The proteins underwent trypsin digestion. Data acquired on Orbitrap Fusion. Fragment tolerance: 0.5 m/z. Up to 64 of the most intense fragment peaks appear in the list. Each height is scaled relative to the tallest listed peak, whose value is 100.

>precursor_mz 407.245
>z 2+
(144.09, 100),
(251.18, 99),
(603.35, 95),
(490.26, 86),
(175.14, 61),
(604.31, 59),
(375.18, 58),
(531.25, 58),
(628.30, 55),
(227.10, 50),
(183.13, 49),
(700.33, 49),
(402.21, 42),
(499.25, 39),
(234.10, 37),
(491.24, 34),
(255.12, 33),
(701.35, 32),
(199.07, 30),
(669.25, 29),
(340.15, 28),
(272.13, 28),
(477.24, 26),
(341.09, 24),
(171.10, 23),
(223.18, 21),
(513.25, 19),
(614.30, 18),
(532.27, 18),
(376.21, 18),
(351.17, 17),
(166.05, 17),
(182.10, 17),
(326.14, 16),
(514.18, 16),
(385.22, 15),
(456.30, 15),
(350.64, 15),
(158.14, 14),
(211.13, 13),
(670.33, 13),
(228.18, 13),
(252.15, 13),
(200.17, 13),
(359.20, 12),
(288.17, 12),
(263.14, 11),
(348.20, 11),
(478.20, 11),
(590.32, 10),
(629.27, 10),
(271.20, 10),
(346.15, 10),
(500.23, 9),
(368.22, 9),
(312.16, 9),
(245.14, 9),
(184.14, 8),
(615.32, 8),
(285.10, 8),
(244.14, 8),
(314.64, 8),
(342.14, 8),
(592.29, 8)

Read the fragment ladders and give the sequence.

The precursor has m/z 407.245 and charge 2+, which gives a neutral mass of 812.475 Da.

We read the y series from the C-terminus, starting from water plus a proton (19.018):
y1 175.14: +156.12 = R
y3 375.18: +200.04 = tentatively A + E, or L/I + S, or T + V, order unknown
y4 490.26: +115.08 = D
y5 603.35: +113.09 = L/I
y6 700.33: +96.98 = P
Step from the final y ion to the whole peptide (MH+): 113.15 = L/I

These steps get as far as LPLD[200.04]R, leaving the gaps open. L is written for L/I.

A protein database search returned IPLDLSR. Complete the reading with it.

LS accounts for the 200.04 gap (calc. 200.116).
The whole peptide comes to 812.476 Da, against 812.475 measured.

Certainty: 98%
Fragment assignments: {"175.14": "y_1", "375.18": "y_3", "490.26": "y_4", "603.35": "y_5", "700.33": "y_6", "211.13": "b_2", "244.14": "y_2-18", "245.14": "y_2-17", "183.13": "a_2", "376.21": "y_3 isotope", "491.24": "y_4 isotope"}